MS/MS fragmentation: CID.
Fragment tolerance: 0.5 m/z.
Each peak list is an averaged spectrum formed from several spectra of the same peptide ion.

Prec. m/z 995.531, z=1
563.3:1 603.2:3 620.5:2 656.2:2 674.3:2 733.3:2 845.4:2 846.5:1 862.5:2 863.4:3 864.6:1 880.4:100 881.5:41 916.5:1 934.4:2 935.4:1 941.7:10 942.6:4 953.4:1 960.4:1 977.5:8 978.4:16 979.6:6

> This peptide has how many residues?
9 residues in total.

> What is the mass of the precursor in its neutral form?
994.524 Da. Working: subtract the proton mass 1.00728 from the m/z, then multiply by 1.

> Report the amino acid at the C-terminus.
R (arginine).

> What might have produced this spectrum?
1. DFLGGLAFR	very high

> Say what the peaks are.
y7 733.3
y8 880.4
b6 603.2
parent-H2O 977.5
parent-NH3 978.4
y8 13C 881.5

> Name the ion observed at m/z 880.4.
m/z 880.4 corresponds to y8, i.e. the last 8 residues (FLGGLAFR), charge 1+.

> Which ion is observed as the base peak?
m/z 880.4 is due to y8, that is, the last 8 residues (FLGGLAFR), charge 1+.

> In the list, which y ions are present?
y7 and y8.

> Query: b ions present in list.
b6.